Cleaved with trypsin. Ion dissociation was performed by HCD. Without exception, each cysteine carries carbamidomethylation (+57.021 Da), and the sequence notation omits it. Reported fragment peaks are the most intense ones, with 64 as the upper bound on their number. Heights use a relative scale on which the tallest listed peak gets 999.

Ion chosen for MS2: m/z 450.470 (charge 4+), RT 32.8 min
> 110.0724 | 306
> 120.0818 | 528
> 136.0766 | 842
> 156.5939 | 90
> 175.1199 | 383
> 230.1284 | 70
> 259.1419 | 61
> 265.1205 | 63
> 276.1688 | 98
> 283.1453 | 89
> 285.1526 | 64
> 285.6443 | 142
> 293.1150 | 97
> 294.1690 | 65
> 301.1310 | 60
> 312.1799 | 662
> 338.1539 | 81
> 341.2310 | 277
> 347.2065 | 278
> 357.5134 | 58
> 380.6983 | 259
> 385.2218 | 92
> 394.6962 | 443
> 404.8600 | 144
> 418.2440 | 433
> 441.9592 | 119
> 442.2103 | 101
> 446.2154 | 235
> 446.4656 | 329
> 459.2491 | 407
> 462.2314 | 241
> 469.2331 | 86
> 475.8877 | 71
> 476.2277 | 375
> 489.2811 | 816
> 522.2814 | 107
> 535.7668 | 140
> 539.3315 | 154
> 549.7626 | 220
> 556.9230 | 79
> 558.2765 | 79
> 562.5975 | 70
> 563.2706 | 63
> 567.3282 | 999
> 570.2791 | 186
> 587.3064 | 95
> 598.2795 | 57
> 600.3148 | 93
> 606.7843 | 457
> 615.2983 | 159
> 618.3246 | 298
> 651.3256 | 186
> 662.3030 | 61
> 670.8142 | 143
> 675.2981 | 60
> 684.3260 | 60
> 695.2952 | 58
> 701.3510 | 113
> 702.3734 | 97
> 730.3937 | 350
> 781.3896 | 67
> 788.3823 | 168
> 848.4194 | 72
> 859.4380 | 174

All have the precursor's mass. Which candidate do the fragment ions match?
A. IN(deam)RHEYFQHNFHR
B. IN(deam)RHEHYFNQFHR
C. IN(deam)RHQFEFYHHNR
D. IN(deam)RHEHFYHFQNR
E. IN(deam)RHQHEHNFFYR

B - IN(deam)RHEHYFNQFHR. Matched b and y ions by option: 10 for A, 19 for B, 5 for C, 9 for D and 6 for E.

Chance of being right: 99%
Peak assignments: y1 175.1199; y2 312.1799; y2^2 156.5939; y3 459.2491; y3^2 230.1284; y4 587.3064; y5 701.3510; y6 848.4194; y12^3 562.5975; b3 385.2218; b4 522.2814; b5 651.3256; b6 788.3823; b6^2 394.6962; b7^2 476.2277; b8^2 549.7626; b9^2 606.7843; b9^3 404.8600; b10^2 670.8142; y2-18 294.1690; y4-17 570.2791; y4-17^2 285.6443; y5-17 684.3260; b10-17^2 662.3030; parent-17^4 446.2154; int HY 301.1310; H immonium 110.0724; F immonium 120.0818; Y immonium 136.0766; parent-17^4 13C 446.4656